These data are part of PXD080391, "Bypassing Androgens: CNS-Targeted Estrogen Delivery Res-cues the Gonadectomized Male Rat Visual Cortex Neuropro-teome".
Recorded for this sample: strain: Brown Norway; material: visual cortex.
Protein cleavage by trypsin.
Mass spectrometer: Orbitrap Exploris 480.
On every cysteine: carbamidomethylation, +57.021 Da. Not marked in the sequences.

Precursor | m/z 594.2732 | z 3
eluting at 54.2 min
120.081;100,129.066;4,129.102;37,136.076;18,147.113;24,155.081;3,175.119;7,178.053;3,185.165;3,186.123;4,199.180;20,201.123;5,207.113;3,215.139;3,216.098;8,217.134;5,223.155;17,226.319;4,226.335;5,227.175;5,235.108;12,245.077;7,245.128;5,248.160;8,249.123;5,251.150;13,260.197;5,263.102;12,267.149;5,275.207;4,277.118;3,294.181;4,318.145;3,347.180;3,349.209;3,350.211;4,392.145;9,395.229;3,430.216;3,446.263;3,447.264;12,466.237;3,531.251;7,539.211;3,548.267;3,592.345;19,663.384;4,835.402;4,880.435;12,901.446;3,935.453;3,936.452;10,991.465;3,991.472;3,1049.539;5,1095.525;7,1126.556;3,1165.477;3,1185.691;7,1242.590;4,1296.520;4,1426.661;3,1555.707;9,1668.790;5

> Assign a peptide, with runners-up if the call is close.
FDEFFSQGCAPGYKK [very high]

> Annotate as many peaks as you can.
120.081: immonium F
129.102: y(1)-H2O
147.113: y(1)
592.345: y(5)
136.076: immonium Y
263.102: b(2)
880.435: y(8)
235.108: a(2)
392.145: b(3)
216.098: SQ internal
245.077: DE internal
1095.525: y(10)
249.123: EF-CO internal
1242.590: y(11)
663.384: y(6)
275.207: y(2)
548.267: y(10) 2+
991.465: y(9)-NH3
155.081: PG internal
277.118: EF internal
318.145: PGY internal
539.211: b(4)
Probable co-eluting peptide: LLENADDREATYMLK (3+, m/z 594.63): b(2) 227.175, y(2) 260.197, y(9) 1126.556, y(12) 1426.661, y(13) 1555.707, y(14) 1668.790